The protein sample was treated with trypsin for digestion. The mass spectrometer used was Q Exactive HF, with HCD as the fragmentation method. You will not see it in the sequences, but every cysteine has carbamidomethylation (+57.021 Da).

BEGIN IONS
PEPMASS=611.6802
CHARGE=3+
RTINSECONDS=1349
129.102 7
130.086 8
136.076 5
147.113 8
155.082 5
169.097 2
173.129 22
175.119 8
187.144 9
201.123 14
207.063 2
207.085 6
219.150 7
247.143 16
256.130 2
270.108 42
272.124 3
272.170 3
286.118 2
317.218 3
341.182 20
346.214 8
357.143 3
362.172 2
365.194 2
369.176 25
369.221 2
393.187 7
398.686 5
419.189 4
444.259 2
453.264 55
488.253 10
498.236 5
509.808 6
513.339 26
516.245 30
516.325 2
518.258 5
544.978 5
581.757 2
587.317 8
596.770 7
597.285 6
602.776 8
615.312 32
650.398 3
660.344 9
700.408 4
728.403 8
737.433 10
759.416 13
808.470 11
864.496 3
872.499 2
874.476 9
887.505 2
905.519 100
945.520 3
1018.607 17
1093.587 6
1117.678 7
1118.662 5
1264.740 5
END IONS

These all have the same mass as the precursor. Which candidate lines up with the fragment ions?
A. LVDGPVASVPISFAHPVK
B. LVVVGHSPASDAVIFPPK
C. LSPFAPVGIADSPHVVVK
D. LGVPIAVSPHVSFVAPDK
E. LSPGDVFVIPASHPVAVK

E, sequence LSPGDVFVIPASHPVAVK. How many b and y ions does each candidate match? 1 for A, 1 for B, 3 for C, 1 for D and 14 for E.

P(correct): 99%
Identified fragments:
905.52: y9+
453.26: y9++
270.11: int. PGD
615.31: int. PGDVFV
516.25: int. PGDVF
513.34: y5+
369.18: int. PGDV
173.13: a2+
1018.61: y10+
247.14: int. VF
201.12: b2+
808.47: y8+
737.43: y7+
147.11: y1+
130.09: y1-NH3+
346.21: int. VFV
219.15: int. VF-CO
1117.68: y11+
393.19: int. PASH
129.10: y1-H2O+
509.81: y10++
155.08: int. PG
1264.74: y12+
544.98: y16+++
650.40: y6+
272.12: int. GDV
317.22: y3+
357.14: int. SPGD
369.22: y7++
362.17: int. DVF
887.51: y9-H2O+
169.10: int. PA
444.26: y9-H2O++
256.13: int. PAS